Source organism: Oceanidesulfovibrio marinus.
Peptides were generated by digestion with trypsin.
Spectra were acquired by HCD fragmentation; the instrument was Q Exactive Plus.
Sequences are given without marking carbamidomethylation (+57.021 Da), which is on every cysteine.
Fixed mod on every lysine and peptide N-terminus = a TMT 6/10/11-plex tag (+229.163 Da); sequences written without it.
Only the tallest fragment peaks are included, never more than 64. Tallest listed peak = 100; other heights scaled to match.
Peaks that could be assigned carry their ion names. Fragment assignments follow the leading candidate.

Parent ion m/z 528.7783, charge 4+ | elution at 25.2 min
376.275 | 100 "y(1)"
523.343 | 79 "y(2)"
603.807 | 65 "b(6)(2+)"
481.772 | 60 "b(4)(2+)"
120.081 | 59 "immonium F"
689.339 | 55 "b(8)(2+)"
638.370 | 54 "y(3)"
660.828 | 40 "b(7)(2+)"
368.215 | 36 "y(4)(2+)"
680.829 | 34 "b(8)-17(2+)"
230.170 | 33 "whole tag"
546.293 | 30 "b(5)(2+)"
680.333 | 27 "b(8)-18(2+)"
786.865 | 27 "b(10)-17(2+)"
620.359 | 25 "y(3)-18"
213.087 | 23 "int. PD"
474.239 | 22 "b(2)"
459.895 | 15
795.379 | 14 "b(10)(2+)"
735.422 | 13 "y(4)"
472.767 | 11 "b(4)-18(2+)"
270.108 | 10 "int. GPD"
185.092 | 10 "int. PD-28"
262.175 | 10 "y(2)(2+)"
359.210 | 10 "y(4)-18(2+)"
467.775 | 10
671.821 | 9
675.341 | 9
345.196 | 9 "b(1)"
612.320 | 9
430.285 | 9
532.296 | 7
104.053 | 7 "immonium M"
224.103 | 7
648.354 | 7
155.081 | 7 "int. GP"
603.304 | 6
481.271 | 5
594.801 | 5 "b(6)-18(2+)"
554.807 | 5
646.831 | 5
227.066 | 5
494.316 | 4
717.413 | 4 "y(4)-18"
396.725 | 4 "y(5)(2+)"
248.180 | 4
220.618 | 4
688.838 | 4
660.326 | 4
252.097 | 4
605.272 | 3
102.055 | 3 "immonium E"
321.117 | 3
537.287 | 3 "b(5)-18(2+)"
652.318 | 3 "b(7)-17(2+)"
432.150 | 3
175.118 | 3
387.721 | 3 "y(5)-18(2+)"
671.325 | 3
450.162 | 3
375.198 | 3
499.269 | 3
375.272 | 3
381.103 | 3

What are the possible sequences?
DEMKEDNGPDFK (prob. 0.99)

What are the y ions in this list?
y1, y2, y3, y4 and y5.

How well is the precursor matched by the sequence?
+1.3 ppm, based on a calculated m/z of 528.7776.

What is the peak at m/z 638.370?
At m/z 638.370: y(3), corresponding to the last 3 residues (DFK), charge 1+.

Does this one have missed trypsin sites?
1, located after K4.